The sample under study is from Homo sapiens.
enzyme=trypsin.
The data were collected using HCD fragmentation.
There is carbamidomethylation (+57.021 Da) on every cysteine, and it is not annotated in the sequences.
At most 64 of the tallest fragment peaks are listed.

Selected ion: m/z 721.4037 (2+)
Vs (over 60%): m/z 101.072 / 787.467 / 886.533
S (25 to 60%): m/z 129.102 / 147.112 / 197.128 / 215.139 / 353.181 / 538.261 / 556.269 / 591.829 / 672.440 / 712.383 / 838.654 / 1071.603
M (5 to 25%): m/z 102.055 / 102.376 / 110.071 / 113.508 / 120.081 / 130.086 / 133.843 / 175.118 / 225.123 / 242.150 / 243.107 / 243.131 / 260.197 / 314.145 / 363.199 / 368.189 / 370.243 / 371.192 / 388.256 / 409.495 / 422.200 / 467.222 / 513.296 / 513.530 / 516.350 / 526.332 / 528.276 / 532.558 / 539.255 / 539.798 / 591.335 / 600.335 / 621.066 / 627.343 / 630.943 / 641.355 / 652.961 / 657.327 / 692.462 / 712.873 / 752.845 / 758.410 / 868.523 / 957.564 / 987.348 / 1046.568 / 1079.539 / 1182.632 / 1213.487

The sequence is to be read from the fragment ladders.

At charge 2+, a precursor m/z of 721.4037 gives a neutral mass of 1440.793 Da.

The y series is read from the C-terminus and starts from water plus a proton (19.018):
y1 147.112: +128.094 = K
y2 260.197: +113.085 = L/I
y3 388.256: +128.059 = Q
y4 516.350: +128.094 = K
y(n) 672.440: +156.090 = tentatively R, or G + V, order unknown
y(n) 787.467: +115.027 = perhaps D
y(n) 886.533: +99.066 = V
y(n) 957.564: +71.031 = A
y(n) 1071.603: +114.039 = N
Interval from the last y ion to the full peptide (MH+): 370.20 = a gap, not read here

b ladder, read from the N-terminal end, beginning with a proton (1.007):
b2 243.131: +242.124 = tentatively E + L/I, or K + N, order unknown
b3 371.192: +128.061 = Q
b5 556.269: +185.077 = tentatively A + N, or G + Q, order unknown

So far the sequence reads [gap 242.124]QNAV[gap 115.027][gap 156.090]KQLK, with masses in place of the unread parts. L stands for leucine or isoleucine, which have the same mass.

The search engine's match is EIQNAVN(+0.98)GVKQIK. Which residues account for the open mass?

242.124 = EI (calculated 242.127)
115.027 = N(+0.98) (calculated 115.027)
156.090 = GV (calculated 156.090)
Peptide mass: 1440.794 Da (calculated).

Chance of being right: 0.99
Interpreted peaks:
101.072 immonium Q
102.055 a1
129.102 y1-H2O
130.086 y1-NH3
147.112 y1
215.139 a2
225.123 b2-H2O
242.150 int IQ
243.107 int QN
243.131 b2
260.197 y2
314.145 int QNA
353.181 b3-H2O
370.243 y3-H2O
371.192 b3
388.256 y3
467.222 b4-H2O
516.350 y4
528.276 a5
538.261 b5-H2O
539.255 b5-NH3
556.269 b5
591.829 y11-NH3 2+
600.335 y11 2+
672.440 y6
787.467 y7
886.533 y8
957.564 y9
1071.603 y10